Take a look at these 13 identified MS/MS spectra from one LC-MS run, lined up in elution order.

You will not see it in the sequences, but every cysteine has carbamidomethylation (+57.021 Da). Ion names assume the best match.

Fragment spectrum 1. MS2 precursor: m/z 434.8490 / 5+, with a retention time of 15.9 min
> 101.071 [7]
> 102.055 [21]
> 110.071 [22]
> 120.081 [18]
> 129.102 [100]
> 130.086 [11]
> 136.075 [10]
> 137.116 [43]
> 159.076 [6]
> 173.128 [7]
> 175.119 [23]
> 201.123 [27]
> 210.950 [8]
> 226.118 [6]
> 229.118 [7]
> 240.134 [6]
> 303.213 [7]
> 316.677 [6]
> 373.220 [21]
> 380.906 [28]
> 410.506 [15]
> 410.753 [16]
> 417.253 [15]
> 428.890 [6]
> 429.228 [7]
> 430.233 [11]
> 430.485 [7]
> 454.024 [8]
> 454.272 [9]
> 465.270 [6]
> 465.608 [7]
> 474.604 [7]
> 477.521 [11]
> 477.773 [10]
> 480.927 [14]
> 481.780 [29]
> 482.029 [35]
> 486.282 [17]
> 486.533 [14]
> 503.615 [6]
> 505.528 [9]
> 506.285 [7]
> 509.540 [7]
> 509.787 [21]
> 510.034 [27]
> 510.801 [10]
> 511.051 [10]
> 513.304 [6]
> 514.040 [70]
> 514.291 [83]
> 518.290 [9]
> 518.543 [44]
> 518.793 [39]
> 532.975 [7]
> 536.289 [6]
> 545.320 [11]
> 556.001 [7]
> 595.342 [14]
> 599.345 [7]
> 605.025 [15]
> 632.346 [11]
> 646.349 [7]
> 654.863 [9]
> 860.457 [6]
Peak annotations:
175.119  y1
303.213  y2
417.253  y3
545.320  y4
632.346  y5
316.677  y5^2
373.220  y6^2
860.457  y7
513.304  y12^3
556.001  y13^3
605.025  y14^3
229.118  b2
518.793  b8-H2O^2
201.123  a2
101.071  imm(Q)
102.055  imm(E)
110.071  imm(H)
120.081  imm(F)
Call: VEEFKRKHKKDISQNKR - 99%
Share of listed intensity explained: 25%
Precursor neutral mass: 2169.209 Da

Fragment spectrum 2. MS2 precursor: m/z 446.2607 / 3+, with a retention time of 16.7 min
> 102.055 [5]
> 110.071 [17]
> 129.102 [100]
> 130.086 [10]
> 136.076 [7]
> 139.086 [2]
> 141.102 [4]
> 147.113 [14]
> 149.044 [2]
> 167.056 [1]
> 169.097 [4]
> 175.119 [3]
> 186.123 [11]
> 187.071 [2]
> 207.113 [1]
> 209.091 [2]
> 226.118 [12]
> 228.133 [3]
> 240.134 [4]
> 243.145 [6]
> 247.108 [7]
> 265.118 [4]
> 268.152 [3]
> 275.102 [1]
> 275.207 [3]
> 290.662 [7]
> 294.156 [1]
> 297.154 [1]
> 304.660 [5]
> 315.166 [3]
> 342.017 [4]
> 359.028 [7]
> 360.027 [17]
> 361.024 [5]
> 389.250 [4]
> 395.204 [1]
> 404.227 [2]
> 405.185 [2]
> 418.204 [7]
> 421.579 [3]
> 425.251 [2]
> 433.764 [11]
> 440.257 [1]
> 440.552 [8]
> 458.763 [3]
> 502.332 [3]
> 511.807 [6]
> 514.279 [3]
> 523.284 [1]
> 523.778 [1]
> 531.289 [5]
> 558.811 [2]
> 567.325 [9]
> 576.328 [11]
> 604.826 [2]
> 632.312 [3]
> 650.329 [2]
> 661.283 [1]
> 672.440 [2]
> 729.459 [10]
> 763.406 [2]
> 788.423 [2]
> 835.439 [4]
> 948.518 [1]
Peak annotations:
147.113  y1
275.207  y2
389.250  y3
502.332  y4
672.440  y6
729.459  y7
433.764  y8^2
511.807  y10^2
576.328  y11^2
186.123  b2
315.166  b3
304.660  b6^2
835.439  b9
948.518  b10
129.102  y1-H2O
130.086  y1-NH3
425.251  y8-NH3^2
567.325  y11-H2O^2
169.097  b2-NH3
297.154  b3-H2O
440.257  parent-H2O^3
228.133  internal GGL
294.156  internal GVH
102.055  imm(E)
110.071  imm(H)
Call: GKEGVHGGLINKK - 99%
Share of listed intensity explained: 61%
Precursor neutral mass: 1335.760 Da

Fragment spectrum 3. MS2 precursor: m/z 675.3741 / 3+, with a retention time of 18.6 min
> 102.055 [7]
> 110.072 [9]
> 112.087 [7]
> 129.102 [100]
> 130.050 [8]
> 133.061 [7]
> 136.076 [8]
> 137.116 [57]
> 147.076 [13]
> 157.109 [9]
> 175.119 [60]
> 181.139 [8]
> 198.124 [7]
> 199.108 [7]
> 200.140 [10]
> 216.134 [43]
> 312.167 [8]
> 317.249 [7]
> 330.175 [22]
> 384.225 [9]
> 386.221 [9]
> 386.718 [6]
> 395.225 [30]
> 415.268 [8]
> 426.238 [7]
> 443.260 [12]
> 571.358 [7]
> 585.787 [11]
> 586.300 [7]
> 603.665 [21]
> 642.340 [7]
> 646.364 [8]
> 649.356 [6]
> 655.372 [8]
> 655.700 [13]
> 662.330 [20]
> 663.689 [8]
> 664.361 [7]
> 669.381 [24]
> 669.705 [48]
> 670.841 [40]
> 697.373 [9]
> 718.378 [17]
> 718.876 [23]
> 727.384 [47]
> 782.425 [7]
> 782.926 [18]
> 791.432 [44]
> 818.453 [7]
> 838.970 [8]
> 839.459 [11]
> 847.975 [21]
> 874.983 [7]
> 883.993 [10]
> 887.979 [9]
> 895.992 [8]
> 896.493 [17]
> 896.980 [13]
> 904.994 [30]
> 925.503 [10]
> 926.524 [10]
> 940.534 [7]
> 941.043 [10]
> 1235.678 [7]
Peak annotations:
175.119  y1
395.225  y6^2
585.787  y9^2
642.340  y10^2
670.841  y11^2
727.384  y12^2
791.432  y13^2
847.975  y14^2
904.994  y15^2
603.665  y15^3
646.364  y16^3
216.134  b2
330.175  b3
443.260  b4
571.358  b5
1235.678  b11
925.503  b16^2
157.109  y1-H2O
386.221  y6-H2O^2
386.718  y6-NH3^2
662.330  y11-NH3^2
718.378  y12-H2O^2
718.876  y12-NH3^2
782.425  y13-H2O^2
782.926  y13-NH3^2
838.970  y14-H2O^2
839.459  y14-NH3^2
895.992  y15-H2O^2
896.493  y15-NH3^2
198.124  b2-H2O
199.108  b2-NH3
312.167  b3-H2O
426.238  b4-NH3
415.268  a4
669.705  parent-NH3^3
102.055  imm(E)
110.072  imm(H)
112.087  imm(R-NH3)
Call: SKNLKLGIHEDSTNRRR - 99%
Share of listed intensity explained: 64%
Precursor neutral mass: 2023.100 Da

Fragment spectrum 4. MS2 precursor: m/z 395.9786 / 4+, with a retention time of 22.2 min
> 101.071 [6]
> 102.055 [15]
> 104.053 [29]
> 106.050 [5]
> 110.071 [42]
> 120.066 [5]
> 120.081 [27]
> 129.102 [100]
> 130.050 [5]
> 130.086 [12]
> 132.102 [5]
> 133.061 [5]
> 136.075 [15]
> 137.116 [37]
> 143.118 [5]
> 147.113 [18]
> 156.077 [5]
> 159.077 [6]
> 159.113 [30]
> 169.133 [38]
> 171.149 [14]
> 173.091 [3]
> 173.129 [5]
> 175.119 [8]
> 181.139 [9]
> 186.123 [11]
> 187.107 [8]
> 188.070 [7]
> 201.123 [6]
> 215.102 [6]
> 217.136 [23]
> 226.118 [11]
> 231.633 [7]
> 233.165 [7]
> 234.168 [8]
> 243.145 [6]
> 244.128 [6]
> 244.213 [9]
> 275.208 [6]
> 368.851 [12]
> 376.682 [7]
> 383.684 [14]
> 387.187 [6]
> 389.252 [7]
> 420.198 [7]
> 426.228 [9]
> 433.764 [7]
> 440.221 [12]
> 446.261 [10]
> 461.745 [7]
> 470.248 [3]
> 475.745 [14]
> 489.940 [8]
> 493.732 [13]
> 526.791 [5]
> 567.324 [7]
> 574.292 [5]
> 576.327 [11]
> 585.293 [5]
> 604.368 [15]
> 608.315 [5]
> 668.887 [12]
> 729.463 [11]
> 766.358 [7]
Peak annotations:
147.113  y1
275.208  y2
389.252  y3
729.463  y7
433.764  y8^2
576.327  y11^2
668.887  y13^2
446.261  y13^3
489.940  y14^3
129.102  y1-H2O
130.086  y1-NH3
567.324  y11-H2O^2
217.136  a2
102.055  imm(E)
104.053  imm(M)
110.071  imm(H)
Call: LMGKEGVHGGLINKK - 99%
Share of listed intensity explained: 40%
Precursor neutral mass: 1579.885 Da

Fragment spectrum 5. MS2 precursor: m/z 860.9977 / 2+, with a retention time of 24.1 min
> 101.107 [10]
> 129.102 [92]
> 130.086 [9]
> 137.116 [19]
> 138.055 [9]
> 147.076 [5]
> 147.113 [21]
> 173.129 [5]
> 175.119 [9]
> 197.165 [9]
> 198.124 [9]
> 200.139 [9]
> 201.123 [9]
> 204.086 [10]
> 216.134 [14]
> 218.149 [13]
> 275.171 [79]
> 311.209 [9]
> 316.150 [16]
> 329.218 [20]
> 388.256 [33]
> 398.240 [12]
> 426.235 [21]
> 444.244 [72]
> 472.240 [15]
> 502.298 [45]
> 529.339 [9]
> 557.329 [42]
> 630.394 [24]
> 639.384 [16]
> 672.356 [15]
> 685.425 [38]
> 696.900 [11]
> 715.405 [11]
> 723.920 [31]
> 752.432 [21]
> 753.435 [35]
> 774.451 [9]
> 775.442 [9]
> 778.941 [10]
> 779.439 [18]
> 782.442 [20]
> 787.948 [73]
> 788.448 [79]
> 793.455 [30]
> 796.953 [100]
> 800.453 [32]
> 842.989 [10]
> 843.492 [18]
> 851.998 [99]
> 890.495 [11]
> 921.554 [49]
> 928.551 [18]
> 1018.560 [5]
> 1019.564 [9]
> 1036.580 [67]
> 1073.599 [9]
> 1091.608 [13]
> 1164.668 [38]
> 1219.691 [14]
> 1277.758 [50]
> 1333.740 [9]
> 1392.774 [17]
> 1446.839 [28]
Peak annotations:
147.113  y1
218.149  y2
275.171  y3
388.256  y4
502.298  y5
630.394  y6
793.455  y7
921.554  y8
1036.580  y9
1164.668  y10
1277.758  y11
639.384  y11^2
1392.774  y12
696.900  y12^2
753.435  y13^2
796.953  y14^2
216.134  b2
329.218  b3
444.244  b4
557.329  b5
685.425  b6
800.453  b7
928.551  b8
1091.608  b9
1219.691  b10
1333.740  b11
1446.839  b12
723.920  b12^2
752.432  b13^2
787.948  b14^2
129.102  y1-H2O
130.086  y1-NH3
200.139  y2-H2O
201.123  y2-NH3
1018.560  y9-H2O
1019.564  y9-NH3
788.448  y14-NH3^2
198.124  b2-H2O
311.209  b3-H2O
426.235  b4-H2O
782.442  b7-H2O
1073.599  b9-H2O
715.405  b12-NH3^2
778.941  b14-H2O^2
779.439  b14-NH3^2
101.107  a1
851.998  parent-H2O^2
316.150  internal SID
472.240  internal DLKD
Call: KSIDLKDKYKNIGAK - 99%
Share of listed intensity explained: 91%
Precursor neutral mass: 1719.981 Da

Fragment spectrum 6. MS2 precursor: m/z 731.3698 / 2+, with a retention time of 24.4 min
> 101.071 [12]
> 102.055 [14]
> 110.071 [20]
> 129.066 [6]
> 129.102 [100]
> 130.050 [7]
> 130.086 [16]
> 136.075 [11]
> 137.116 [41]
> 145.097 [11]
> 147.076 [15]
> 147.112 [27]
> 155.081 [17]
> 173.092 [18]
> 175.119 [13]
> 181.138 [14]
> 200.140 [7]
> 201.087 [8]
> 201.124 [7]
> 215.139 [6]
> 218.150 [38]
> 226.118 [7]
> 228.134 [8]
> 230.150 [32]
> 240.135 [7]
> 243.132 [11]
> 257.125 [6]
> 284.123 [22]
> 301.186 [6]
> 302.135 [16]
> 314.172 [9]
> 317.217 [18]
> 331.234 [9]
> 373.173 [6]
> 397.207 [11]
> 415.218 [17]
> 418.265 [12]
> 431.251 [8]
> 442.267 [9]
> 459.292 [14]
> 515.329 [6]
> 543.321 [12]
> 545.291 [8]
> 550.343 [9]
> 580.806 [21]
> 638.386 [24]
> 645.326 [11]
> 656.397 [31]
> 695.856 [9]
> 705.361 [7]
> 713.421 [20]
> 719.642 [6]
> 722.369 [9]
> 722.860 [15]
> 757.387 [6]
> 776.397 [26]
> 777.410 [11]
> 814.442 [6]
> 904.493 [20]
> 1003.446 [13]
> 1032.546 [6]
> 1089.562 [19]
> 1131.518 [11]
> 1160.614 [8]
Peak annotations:
147.112  y1
218.150  y2
331.234  y3
459.292  y4
705.361  y6
776.397  y7
904.493  y8
1032.546  y9
1089.562  y10
545.291  y10^2
1160.614  y11
580.806  y11^2
645.326  y12^2
695.856  y13^2
173.092  b2
302.135  b3
373.173  b4
757.387  b8
1003.446  b10
1131.518  b11
129.102  y1-H2O
130.086  y1-NH3
200.140  y2-H2O
201.124  y2-NH3
442.267  y4-NH3
155.081  b2-H2O
284.123  b3-H2O
145.097  a2
722.369  parent-H2O^2
722.860  parent-NH3^2
129.066  internal AG
201.087  internal EA
257.125  internal AGQ
101.071  imm(Q)
102.055  imm(E)
Call: ATEAGQKAMDQLAK - 99%
Share of listed intensity explained: 58%
Precursor neutral mass: 1460.725 Da

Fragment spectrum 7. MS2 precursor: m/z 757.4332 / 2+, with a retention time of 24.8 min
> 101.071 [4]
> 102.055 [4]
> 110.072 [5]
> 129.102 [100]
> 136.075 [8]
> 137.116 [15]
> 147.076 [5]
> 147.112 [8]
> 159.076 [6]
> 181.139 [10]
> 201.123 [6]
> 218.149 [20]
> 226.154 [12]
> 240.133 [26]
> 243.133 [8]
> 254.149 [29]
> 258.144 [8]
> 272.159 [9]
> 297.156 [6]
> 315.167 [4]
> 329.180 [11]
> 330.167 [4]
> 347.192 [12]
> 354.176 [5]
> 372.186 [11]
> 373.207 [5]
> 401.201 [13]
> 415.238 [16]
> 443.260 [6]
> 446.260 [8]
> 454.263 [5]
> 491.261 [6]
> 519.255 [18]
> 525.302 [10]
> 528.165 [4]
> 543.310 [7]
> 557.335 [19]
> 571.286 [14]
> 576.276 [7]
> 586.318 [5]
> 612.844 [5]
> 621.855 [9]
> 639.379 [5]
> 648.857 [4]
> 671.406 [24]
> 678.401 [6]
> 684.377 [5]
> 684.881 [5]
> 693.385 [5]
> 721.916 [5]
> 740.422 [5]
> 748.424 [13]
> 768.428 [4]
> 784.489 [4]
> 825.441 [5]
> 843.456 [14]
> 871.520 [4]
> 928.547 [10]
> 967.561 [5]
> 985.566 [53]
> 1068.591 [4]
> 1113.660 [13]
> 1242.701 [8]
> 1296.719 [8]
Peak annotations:
147.112  y1
218.149  y2
347.192  y3
446.260  y4
671.406  y6
784.489  y7
871.520  y8
928.547  y9
985.566  y10
1113.660  y11
557.335  y11^2
1242.701  y12
621.855  y12^2
678.401  y13^2
721.916  y14^2
159.076  b2
272.159  b3
401.201  b4
586.318  b6
843.456  b9
1068.591  b11
1296.719  b13
648.857  b13^2
684.377  b14^2
129.102  y1-H2O
201.123  y2-NH3
329.180  y3-H2O
330.167  y3-NH3
967.561  y10-H2O
612.844  y12-H2O^2
254.149  b3-H2O
825.441  b9-H2O
373.207  a4
748.424  parent-H2O^2
226.154  internal PK
240.133  internal EK-H2O
243.133  internal IE
258.144  internal EK
297.156  internal EKG-H2O
315.167  internal EKG
372.186  internal EKGG
454.263  internal PKVE
525.302  internal PKVEA
102.055  imm(E)
684.881  b14^2 isotope
Call: ASIEKGGSLPKVEAK - 99%
Share of listed intensity explained: 79%
Precursor neutral mass: 1512.852 Da

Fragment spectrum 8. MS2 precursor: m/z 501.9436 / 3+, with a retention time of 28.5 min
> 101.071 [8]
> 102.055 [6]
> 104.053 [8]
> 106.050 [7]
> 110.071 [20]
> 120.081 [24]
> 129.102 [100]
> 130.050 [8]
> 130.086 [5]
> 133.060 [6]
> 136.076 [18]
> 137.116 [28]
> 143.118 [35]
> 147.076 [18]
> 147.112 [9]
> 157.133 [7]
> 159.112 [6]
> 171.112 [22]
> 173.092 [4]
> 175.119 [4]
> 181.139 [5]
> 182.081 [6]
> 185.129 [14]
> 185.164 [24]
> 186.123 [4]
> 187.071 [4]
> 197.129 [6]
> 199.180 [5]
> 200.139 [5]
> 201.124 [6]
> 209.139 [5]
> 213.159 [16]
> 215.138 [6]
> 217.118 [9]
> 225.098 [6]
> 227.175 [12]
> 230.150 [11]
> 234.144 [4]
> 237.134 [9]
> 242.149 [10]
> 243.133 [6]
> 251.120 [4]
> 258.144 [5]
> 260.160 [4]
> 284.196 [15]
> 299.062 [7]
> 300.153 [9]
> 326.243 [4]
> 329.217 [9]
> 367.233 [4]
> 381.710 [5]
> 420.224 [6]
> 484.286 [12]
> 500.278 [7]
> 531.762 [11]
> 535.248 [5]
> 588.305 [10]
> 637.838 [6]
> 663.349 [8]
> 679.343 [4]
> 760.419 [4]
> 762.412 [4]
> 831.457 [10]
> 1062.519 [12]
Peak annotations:
147.112  y1
234.144  y2
420.224  y3
535.248  y4
663.349  y5
762.412  y6
381.710  y6^2
1062.519  y9
531.762  y9^2
588.305  y10^2
637.838  y11^2
230.150  b2
329.217  b3
129.102  y1-H2O
130.086  y1-NH3
217.118  y2-NH3
Call: TKVIADNVKDWSK - 99%
Share of listed intensity explained: 32%
Precursor neutral mass: 1502.809 Da

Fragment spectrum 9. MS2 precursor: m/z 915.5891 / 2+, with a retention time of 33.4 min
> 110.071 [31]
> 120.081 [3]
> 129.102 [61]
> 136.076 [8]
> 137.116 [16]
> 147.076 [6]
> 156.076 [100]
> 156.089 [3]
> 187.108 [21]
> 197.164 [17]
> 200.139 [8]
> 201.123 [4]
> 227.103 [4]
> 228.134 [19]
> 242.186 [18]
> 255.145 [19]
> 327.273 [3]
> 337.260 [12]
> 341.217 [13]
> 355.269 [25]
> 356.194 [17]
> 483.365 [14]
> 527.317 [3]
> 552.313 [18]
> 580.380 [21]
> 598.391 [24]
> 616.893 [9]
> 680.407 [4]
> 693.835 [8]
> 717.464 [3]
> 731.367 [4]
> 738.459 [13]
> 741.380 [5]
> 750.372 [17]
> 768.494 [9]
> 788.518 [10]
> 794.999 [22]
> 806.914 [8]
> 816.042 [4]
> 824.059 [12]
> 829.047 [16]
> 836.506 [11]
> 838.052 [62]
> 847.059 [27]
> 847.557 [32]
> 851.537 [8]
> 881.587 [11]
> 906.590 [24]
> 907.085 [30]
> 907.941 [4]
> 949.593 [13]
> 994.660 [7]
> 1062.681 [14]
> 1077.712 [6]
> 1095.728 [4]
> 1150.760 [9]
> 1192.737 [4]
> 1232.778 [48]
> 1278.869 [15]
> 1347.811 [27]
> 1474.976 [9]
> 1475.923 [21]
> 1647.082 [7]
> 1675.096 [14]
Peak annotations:
156.076  y1
255.145  y2
356.194  y3
552.313  y5
680.407  y6
836.506  y7
949.593  y8
1062.681  y9
1232.778  y11
616.893  y11^2
1347.811  y12
1475.923  y13
738.459  y13^2
794.999  y14^2
851.537  y15^2
242.186  b2
355.269  b3
483.365  b4
598.391  b5
768.494  b7
881.587  b8
994.660  b9
1150.760  b10
1278.869  b11
1474.976  b13
788.518  b14^2
1675.096  b15
838.052  b15^2
337.260  b3-H2O
580.380  b5-H2O
829.047  b15-H2O^2
327.273  a3
906.590  parent-H2O^2
907.085  parent-NH3^2
201.123  internal VT
110.071  imm(H)
Call: KLIKDGLIIRKPVTVH - 99%
Share of listed intensity explained: 69%
Precursor neutral mass: 1829.164 Da

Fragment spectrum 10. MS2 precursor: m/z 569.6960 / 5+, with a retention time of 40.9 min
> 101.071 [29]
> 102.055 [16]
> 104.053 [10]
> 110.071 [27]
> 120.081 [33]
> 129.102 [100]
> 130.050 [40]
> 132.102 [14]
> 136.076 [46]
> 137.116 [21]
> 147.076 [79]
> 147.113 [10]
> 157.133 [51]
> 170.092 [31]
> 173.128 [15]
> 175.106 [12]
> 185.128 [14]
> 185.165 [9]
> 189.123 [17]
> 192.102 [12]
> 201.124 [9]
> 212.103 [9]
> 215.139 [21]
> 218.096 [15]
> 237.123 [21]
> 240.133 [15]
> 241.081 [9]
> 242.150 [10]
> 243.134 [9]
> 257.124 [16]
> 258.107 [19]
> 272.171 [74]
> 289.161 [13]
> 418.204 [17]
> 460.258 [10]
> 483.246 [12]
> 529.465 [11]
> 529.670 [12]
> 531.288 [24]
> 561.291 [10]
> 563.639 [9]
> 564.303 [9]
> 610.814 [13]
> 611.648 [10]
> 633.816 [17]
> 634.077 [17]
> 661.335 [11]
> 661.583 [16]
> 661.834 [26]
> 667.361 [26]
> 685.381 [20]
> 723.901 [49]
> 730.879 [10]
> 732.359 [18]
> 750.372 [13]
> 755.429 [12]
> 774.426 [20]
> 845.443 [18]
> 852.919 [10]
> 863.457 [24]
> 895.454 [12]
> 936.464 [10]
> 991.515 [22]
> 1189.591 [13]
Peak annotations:
289.161  y2
418.204  y3
531.288  y4
483.246  y12^3
852.919  y15^2
611.648  y16^3
185.128  b2
157.133  a2
101.071  imm(Q)
102.055  imm(E)
104.053  imm(M)
Call: ALQKLEEAEKAADESERGMKVIENR - 90%
Share of listed intensity explained: 16%
Precursor neutral mass: 2843.444 Da

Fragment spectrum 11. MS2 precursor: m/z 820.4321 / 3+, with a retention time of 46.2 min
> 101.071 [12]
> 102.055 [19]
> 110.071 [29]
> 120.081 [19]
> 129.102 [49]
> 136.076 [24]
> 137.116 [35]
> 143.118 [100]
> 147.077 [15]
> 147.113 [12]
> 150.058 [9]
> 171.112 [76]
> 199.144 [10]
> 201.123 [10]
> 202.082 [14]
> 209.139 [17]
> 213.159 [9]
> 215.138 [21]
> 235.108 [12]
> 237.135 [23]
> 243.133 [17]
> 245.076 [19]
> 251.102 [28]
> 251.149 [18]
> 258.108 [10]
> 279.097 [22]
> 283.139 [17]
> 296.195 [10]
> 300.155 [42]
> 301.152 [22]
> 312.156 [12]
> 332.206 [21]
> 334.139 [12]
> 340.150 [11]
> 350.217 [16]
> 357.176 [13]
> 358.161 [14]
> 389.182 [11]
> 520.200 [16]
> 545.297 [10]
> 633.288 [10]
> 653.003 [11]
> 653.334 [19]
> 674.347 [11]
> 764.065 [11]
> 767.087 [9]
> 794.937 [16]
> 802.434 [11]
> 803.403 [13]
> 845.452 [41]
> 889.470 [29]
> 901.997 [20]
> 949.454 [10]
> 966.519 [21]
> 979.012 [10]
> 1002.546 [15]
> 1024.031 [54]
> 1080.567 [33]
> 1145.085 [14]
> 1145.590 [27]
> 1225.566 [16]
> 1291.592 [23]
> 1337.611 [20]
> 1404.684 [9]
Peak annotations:
147.113  y1
545.297  y5
674.347  y6
802.434  y7
889.470  y8
1002.546  y9
794.937  y14^2
845.452  y15^2
901.997  y16^2
966.519  y17^2
1024.031  y18^2
1080.567  y19^2
1145.085  y20^2
171.112  b2
300.155  b3
129.102  y1-H2O
143.118  a2
340.150  internal ELD-H2O
358.161  internal ELD
101.071  imm(Q)
102.055  imm(E)
1145.590  y20^2 isotope
Call: GLELDEITSEKEIISKEQGNVK - 99%
Share of listed intensity explained: 49%
Precursor neutral mass: 2458.274 Da

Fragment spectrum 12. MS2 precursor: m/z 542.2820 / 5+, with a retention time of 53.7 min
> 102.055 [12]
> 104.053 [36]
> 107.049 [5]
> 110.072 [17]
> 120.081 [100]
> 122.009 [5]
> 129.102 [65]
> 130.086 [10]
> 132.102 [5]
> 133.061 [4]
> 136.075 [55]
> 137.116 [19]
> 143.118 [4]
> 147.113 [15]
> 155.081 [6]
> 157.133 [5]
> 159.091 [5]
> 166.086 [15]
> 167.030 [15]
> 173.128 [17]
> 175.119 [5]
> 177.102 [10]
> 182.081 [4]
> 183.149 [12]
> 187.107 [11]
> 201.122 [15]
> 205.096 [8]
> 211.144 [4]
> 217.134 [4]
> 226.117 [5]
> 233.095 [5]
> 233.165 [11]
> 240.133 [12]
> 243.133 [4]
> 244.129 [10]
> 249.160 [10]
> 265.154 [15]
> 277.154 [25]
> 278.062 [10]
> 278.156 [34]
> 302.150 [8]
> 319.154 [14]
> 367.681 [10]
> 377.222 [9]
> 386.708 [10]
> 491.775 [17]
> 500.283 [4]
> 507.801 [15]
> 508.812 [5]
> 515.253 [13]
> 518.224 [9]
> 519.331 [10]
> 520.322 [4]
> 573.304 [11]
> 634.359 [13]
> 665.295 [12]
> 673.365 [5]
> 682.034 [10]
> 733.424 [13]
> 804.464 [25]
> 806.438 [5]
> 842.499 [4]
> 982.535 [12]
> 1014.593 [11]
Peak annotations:
147.113  y1
278.156  y2
519.331  y4
634.359  y5
733.424  y6
804.464  y7
1014.593  y9
507.801  y9^2
518.224  b4
665.295  b5
129.102  y1-H2O
130.086  y1-NH3
233.095  a2
302.150  internal FPG
102.055  imm(E)
104.053  imm(M)
120.081  imm(F)
Call: MEKEFPGFLENQKDPLAVDKIMK - 90%
Share of listed intensity explained: 45%
Precursor neutral mass: 2706.374 Da

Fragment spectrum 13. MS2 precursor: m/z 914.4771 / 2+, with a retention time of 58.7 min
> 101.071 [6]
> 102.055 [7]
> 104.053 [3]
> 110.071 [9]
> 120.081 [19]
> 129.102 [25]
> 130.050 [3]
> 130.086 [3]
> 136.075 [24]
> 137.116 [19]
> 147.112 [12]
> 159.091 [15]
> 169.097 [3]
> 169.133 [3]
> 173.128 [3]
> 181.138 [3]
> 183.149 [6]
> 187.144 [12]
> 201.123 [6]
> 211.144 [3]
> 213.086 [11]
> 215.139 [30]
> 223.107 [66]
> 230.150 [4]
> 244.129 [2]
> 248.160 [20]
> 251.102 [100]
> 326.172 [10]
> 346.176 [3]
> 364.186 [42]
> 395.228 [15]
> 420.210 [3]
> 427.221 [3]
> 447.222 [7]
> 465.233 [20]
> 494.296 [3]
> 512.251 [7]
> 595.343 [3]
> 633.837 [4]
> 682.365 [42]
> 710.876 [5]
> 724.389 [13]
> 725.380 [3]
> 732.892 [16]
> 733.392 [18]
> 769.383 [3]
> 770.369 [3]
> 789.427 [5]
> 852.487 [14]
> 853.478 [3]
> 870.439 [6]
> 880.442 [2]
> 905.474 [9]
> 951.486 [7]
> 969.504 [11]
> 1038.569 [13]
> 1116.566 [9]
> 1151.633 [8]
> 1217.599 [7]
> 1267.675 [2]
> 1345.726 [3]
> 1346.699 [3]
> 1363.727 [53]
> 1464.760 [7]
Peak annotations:
147.112  y1
248.160  y2
395.228  y3
494.296  y4
595.343  y5
724.389  y6
852.487  y7
1038.569  y8
1151.633  y9
633.837  y10^2
1363.727  y11
682.365  y11^2
1464.760  y12
732.892  y12^2
789.427  y13^2
251.102  b2
364.186  b3
465.233  b4
129.102  y1-H2O
130.086  y1-NH3
230.150  y2-H2O
1345.726  y11-H2O
1346.699  y11-NH3
346.176  b3-H2O
447.222  b4-H2O
223.107  a2
905.474  parent-H2O^2
173.128  internal TV-CO
187.144  internal LT-CO
201.123  internal TV
213.086  internal PD
215.139  internal LT
326.172  internal PDL
427.221  internal LTPD
512.251  internal PDLW
769.383  internal PDLWKE
102.055  imm(E)
120.081  imm(F)
136.075  imm(Y)
159.091  imm(W)
733.392  y12^2 isotope
Call: SYLTPDLWKETVFTK - 99%
Share of listed intensity explained: 85%
Precursor neutral mass: 1826.940 Da

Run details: The sample material stems from Homo sapiens. Sample details: material: cell lysate; method: SILAC, Q Exactive; silac pair: MCF-10A vs MCF-7. MS/MS fragmentation: HCD.